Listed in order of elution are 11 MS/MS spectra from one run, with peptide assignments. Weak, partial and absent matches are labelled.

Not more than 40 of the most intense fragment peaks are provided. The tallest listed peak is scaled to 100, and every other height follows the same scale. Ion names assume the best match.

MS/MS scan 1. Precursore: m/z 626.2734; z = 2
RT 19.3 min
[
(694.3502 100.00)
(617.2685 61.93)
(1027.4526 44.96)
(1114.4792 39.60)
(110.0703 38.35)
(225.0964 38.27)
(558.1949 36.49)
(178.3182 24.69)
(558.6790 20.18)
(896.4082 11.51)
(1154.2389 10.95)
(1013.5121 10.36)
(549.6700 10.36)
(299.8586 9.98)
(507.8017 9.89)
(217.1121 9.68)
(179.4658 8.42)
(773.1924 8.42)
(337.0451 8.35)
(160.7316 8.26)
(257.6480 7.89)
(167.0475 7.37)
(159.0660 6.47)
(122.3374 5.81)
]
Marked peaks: 694.3502 = y6, 896.4082 = y8, 1027.4526 = y9, 1114.4792 = y10, 225.0964 = b2, 558.1949 = b5, 617.2685 = prec-H2O++, 110.0703 = Imm-H
Best hit: HSMSDPGTTYR
Certainty: probable
Formula: C51H78N16O19S; Monoisotopic mass: 1250.5350 Da; Share of listed intensity explained: 69%; Termini: one end was not made by the enzyme

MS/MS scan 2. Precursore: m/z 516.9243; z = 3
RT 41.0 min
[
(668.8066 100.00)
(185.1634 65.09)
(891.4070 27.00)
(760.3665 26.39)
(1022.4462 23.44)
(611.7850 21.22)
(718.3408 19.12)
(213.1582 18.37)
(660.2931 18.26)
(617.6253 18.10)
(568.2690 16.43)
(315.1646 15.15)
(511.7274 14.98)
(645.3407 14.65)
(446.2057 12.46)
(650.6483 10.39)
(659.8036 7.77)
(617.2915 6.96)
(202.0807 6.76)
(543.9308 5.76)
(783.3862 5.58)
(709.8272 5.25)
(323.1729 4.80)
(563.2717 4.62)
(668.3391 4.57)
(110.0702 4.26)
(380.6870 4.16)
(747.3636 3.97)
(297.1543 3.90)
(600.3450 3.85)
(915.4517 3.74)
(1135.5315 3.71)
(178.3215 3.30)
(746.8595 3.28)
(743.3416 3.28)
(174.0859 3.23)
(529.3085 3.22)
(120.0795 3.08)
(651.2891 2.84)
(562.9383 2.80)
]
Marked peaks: 645.3407 = y6, 323.1729 = y6++, 760.3665 = y7, 380.6870 = y7++, 891.4070 = y8, 446.2057 = y8++, 1022.4462 = y9, 511.7274 = y9++, 1135.5315 = y10, 568.2690 = y10++, 611.7850 = y11++, 668.8066 = y12++, 718.3408 = y13++, 213.1582 = b2, 743.3416 = y7-NH3, 659.8036 = y12-H2O++, 660.2931 = y12-NH3++, 709.8272 = y13-NH3++, 185.1634 = a2, 174.0859 = internal NS-CO, 202.0807 = internal NS, 297.1543 = internal NSL-H2O, 315.1646 = internal NSL
Best hit: LVNSLMMN[+0.9840]GRNNGK
Certainty: secure
Formula: C62H109N21O21S2; Monoisotopic mass: 1547.7548 Da; Share of listed intensity explained: 83%

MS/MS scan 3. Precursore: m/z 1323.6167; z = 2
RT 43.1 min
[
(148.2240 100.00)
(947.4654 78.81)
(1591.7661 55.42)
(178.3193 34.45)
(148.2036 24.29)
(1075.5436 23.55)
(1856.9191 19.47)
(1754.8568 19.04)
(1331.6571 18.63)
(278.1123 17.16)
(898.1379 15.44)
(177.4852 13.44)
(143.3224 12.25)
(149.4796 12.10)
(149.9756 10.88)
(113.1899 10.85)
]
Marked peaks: 947.4654 = y7, 1075.5436 = y8, 1331.6571 = y10, 1591.7661 = y12, 1754.8568 = y13, 278.1123 = b2
Best hit: NYTTVAQNYPYQQQPQQQQYR
Certainty: probable
Formula: C116H168N34O38; Monoisotopic mass: 2645.2259 Da; Share of listed intensity explained: 46%; Termini: one end was not made by the enzyme

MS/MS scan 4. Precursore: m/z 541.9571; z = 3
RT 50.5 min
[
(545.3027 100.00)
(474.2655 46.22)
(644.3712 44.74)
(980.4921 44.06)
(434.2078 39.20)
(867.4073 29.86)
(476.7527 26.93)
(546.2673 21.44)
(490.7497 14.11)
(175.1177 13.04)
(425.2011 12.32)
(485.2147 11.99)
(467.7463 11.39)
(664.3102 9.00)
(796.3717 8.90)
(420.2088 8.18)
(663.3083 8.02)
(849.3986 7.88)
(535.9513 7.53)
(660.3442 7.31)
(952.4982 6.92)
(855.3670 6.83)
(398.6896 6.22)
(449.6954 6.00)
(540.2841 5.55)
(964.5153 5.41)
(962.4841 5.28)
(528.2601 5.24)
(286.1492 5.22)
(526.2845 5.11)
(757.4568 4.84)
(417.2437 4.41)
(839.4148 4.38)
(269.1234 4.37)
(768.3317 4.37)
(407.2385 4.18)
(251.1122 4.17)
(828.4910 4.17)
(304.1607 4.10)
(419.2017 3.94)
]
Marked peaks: 175.1177 = y1, 304.1607 = y2, 417.2437 = y3, 474.2655 = y4, 545.3027 = y5, 644.3712 = y6, 757.4568 = y7, 828.4910 = y8, 286.1492 = b2, 546.2673 = b4, 796.3717 = b6, 398.6896 = b6++, 867.4073 = b7, 434.2078 = b7++, 980.4921 = b8, 490.7497 = b8++, 540.2841 = b9++, 964.5153 = y9-NH3, 269.1234 = b2-NH3, 528.2601 = b4-H2O, 849.3986 = b7-H2O, 425.2011 = b7-H2O++, 962.4841 = b8-H2O, 839.4148 = a7, 952.4982 = a8, 535.9513 = prec-H2O+++, 251.1122 = internal PH[+15.9949], 485.2147 = internal YPH[+15.9949]A
Best hit: ERPYPH[+15.9949]AIVAGIER
Certainty: favoured
Competing matches: ERPYP[+15.9949]HAIVAGIER - outside chance
The peaks do not settle the modification site.

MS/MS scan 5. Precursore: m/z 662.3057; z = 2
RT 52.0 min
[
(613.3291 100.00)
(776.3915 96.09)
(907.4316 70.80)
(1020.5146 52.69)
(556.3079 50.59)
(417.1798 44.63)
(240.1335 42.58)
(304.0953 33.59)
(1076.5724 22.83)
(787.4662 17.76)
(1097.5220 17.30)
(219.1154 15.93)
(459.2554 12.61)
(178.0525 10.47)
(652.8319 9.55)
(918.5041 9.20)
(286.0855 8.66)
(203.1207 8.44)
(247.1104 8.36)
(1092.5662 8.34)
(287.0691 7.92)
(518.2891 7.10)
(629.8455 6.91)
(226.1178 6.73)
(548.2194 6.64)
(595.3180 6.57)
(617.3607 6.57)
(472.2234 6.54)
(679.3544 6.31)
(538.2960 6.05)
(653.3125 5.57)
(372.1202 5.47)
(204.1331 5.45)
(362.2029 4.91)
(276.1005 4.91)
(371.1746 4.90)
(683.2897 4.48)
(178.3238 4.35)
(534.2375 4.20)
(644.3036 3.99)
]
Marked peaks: 204.1331 = y2, 362.2029 = y4, 459.2554 = y5, 556.3079 = y6, 613.3291 = y7, 776.3915 = y8, 286.0855 = b2, 538.2960 = y6-H2O, 595.3180 = y7-H2O, 371.1746 = a3
Best hit: GC[+125.0477]LM[+15.9949]YGPPGTGK picked at isotope +2
Certainty: probable
Formula: C57H88N14O18S2; Monoisotopic mass: 1320.5842 Da; Share of listed intensity explained: 39%

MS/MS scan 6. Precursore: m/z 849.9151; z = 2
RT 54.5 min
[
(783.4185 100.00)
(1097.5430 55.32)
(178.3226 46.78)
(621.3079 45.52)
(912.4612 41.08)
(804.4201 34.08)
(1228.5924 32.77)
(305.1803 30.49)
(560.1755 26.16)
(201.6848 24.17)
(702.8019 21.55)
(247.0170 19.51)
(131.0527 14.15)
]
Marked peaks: 783.4185 = y6, 912.4612 = y7, 1097.5430 = y9, 1228.5924 = y10
Best hit: LQTQMGQEPPEWVR
Certainty: probable
Formula: C74H115N21O23S; Monoisotopic mass: 1697.8195 Da; Share of listed intensity explained: 47%

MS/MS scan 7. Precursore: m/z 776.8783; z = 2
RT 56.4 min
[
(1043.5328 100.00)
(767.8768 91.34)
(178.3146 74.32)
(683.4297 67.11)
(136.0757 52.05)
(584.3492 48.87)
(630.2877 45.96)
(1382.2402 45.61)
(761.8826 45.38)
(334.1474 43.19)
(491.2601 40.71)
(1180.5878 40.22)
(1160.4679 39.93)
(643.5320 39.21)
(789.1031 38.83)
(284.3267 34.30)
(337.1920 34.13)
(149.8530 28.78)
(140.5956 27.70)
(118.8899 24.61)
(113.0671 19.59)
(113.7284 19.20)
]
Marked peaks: 584.3492 = y5, 683.4297 = y6, 1043.5328 = y9, 1180.5878 = y10, 767.8768 = prec-H2O++
Best hit: SPSTHNMDVPNVVR
Certainty: probable
Formula: C64H105N21O22S; Monoisotopic mass: 1551.7464 Da; Share of listed intensity explained: 35%; Termini: one end was not made by the enzyme

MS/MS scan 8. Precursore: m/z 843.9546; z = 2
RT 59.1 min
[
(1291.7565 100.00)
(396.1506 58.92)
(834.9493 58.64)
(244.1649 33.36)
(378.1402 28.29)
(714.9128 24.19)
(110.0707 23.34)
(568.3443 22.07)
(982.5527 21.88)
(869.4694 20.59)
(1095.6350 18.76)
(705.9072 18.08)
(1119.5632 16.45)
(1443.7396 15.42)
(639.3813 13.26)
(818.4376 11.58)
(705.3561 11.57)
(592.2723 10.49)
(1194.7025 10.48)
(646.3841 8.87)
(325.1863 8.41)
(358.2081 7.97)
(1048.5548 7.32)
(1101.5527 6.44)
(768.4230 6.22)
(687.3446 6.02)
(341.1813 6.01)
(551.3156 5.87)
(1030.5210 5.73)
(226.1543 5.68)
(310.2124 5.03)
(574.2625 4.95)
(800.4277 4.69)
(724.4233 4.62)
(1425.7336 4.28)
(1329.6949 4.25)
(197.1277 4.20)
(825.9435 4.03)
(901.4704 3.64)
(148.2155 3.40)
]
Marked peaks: 244.1649 = y2, 358.2081 = y3, 568.3443 = y5, 639.3813 = y6, 768.4230 = y7, 869.4694 = y8, 982.5527 = y9, 1095.6350 = y10, 1194.7025 = y11, 1291.7565 = y12, 646.3841 = y12++, 714.9128 = y13++, 396.1506 = b3, 592.2723 = b5, 705.3561 = b6, 818.4376 = b7, 1119.5632 = b10, 1329.6949 = b12, 1443.7396 = b13, 226.1543 = y2-H2O, 341.1813 = y3-NH3, 551.3156 = y5-NH3, 705.9072 = y13-H2O++, 378.1402 = b3-H2O, 574.2625 = b5-H2O, 687.3446 = b6-H2O, 800.4277 = b7-H2O, 901.4704 = b8-H2O, 1030.5210 = b9-H2O, 1101.5527 = b10-H2O, 1425.7336 = b13-H2O, 834.9493 = prec-H2O++, 197.1277 = internal PV, 310.2124 = internal PVL, 325.1863 = internal PIN, 110.0707 = Imm-H
Best hit: EEHPVLLTEAPINPK
Certainty: uncertain
Competing matches: EEHPVLLTEAPLNPK - uncertain
I/L variants: identical fragment masses.

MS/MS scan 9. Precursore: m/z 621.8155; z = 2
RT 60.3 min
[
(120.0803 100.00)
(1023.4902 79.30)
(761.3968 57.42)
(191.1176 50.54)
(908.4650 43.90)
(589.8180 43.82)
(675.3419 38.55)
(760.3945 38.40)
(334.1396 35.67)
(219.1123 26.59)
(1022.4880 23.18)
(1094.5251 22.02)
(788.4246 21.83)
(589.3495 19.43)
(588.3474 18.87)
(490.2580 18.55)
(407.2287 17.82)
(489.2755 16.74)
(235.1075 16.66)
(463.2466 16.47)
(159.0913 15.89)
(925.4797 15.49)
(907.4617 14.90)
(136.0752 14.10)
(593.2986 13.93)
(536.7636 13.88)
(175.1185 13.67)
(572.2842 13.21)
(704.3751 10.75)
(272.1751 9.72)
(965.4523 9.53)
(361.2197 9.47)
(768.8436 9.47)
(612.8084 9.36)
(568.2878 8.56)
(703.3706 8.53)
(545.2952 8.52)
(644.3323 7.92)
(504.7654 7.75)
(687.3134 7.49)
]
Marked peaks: 175.1185 = y1, 489.2755 = y4, 675.3419 = y6, 788.4246 = y7, 925.4797 = y8, 463.2466 = y8++, 536.7636 = y9++, 572.2842 = y10++, 568.2878 = b5, 907.4617 = y8-H2O, 908.4650 = y8-NH3, 504.7654 = y9-CH4SO++, 589.8180 = prec-CH4SO++, 612.8084 = prec-H2O++
Best hit: VAM[+15.9949]HLGENTVR
Certainty: secure
Formula: C51H87N17O17S; Monoisotopic mass: 1241.6187 Da; Share of listed intensity explained: 30%; Termini: one end was not made by the enzyme

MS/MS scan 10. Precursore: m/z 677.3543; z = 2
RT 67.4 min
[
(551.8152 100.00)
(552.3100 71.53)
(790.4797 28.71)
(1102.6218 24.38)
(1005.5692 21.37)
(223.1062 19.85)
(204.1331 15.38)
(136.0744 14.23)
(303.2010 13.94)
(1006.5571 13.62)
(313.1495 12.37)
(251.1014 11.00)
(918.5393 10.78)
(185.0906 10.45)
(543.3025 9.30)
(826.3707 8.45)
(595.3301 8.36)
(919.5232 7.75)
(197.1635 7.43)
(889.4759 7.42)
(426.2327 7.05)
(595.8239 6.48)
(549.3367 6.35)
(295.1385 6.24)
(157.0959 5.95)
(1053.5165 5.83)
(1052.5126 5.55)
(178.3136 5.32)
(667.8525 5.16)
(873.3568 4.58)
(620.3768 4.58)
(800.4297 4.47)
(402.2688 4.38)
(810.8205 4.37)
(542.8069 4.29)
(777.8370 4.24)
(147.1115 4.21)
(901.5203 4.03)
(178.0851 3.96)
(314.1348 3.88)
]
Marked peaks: 147.1115 = y1, 204.1331 = y2, 303.2010 = y3, 402.2688 = y4, 549.3367 = y5, 620.3768 = y6, 790.4797 = y8, 919.5232 = y9, 1006.5571 = y10, 552.3100 = y11++, 595.8239 = y12++, 251.1014 = b2, 543.3025 = y11-H2O++, 223.1062 = a2, 157.0959 = internal VG, 185.0906 = internal SP, 314.1348 = internal PSQ[+0.9840], 136.0744 = Imm-Y
Best hit: YSPSQ[+0.9840]IGAFVVGK
Certainty: uncertain
Competing matches: YSPSQIGAFVVGK picked at isotope +1 - outside chance
The 1 Da shift has two readings: isotope or deamidation.

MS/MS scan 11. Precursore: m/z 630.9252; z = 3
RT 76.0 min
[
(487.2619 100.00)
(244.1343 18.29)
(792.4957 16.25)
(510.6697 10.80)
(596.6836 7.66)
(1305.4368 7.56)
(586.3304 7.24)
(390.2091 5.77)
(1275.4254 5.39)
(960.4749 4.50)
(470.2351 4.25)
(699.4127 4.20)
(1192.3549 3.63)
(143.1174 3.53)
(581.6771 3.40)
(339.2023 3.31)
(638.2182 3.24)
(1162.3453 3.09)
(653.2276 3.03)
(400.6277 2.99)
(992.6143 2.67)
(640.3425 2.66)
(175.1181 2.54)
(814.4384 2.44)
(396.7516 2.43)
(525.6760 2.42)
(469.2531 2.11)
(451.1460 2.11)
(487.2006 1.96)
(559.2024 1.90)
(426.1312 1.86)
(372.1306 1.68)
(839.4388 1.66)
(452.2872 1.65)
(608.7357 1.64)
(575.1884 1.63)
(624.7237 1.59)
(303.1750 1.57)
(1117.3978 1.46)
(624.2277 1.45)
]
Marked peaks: 175.1181 = y1, 303.1750 = y2, 390.2091 = y3, 487.2619 = y4, 244.1343 = y4++, 586.3304 = y5, 699.4127 = y6, 1192.3549 = b9, 1305.4368 = b10, 469.2531 = y4-H2O, 470.2351 = y4-NH3, 143.1174 = a2
Best hit: GLNNC[+125.0477]FSYDLVPSQR with an iron(III) ion in place of three protons (+52.911 Da); the site is not settled
Certainty: uncertain

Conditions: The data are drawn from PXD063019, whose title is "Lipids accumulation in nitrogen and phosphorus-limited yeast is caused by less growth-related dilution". The study's record names Yarrowia lipolytica and Rhodotorula toruloides. The sample: strain: IFO0880; material: cells; method: label-free data-dependent acquisition, Orbitrap Fusion Lumos. The proteins were cleaved with trypsin. Fragmentation: HCD.